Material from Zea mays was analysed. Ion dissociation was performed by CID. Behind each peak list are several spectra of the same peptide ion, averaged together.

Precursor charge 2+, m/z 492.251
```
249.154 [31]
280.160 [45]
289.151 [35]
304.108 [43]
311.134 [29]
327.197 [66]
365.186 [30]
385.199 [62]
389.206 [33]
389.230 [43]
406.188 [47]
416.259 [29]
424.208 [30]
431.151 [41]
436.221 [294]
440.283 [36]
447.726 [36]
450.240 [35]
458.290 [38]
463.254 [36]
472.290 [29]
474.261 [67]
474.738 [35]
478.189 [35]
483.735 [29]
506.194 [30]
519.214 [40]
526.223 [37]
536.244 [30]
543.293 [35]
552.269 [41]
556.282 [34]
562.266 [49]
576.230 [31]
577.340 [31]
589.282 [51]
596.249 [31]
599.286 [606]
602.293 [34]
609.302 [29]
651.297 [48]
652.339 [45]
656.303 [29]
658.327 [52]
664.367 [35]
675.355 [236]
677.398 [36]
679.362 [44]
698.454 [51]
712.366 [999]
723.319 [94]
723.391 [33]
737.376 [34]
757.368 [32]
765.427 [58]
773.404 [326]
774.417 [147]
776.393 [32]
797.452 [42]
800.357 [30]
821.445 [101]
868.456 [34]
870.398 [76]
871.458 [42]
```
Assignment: DGVLYFNR
Conf.: confident
Next best: none found
Calculated monoisotopic mass: 982.4872 Da; Share of listed intensity explained: 42%; Bond coverage: 5 of 7
Marked peaks:
712.366 y5
599.286 y4
436.221 y3
385.199 b4
289.151 y2
868.456 y7
424.208 int LYF
311.134 int YF
483.735 precursor-NH3++